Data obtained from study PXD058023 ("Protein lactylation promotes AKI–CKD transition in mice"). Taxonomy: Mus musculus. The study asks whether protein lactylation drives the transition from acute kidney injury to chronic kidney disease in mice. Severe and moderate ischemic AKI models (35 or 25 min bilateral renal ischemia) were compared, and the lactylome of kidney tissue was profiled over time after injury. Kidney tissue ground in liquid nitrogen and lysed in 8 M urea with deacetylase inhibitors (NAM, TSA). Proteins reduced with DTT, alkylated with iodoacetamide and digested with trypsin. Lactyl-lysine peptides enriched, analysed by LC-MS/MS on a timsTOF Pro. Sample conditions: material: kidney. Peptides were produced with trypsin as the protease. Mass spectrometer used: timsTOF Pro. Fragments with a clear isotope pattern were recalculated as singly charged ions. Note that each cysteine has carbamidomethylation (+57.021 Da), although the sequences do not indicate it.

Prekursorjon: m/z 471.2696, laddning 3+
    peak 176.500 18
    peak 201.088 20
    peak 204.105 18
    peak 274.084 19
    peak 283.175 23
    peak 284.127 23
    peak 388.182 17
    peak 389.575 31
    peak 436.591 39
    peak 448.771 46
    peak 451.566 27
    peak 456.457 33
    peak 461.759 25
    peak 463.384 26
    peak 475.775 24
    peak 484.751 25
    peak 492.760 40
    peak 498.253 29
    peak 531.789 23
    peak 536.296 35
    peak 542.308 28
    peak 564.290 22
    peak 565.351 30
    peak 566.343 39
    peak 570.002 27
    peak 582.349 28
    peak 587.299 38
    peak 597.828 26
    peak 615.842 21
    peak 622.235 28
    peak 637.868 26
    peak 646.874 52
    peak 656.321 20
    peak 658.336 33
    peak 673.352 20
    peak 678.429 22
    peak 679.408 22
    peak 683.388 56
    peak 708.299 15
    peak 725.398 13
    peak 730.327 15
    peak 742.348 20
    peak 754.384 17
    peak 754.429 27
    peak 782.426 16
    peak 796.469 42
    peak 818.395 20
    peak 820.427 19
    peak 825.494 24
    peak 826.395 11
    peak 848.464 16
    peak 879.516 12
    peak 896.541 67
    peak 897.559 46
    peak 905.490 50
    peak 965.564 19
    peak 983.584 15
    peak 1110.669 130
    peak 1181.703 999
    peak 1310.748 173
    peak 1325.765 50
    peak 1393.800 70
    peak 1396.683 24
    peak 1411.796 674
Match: TEAK[+86.0368]AFLHIPAK (prob. 0.90)
PTMs: hydroxyisobutyrylation on K4
Molecular formula: C66H106N16O18
Theoretical neutral mass: 1410.7871 Da
Error: -0.1 ppm
Share of listed intensity explained: 66%
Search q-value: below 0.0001
From protein: Nidogen-1 (Nid1, P10493)
Protein positions: 965-976
What each peak is: 201.088 int. EA; 283.175 y5 2+; 284.127 b3-H2O; 448.771 y8 2+; 492.760 b8 2+; 498.253 b4-H2O; 565.351 y5; 587.299 b5; 597.828 b10 2+; 646.874 y11-H2O 2+; 678.429 y6; 825.494 y7; 879.516 y8-NH3; 896.541 y8; 1110.669 y9; 1181.703 y10; 1310.748 y11; 1411.796 prec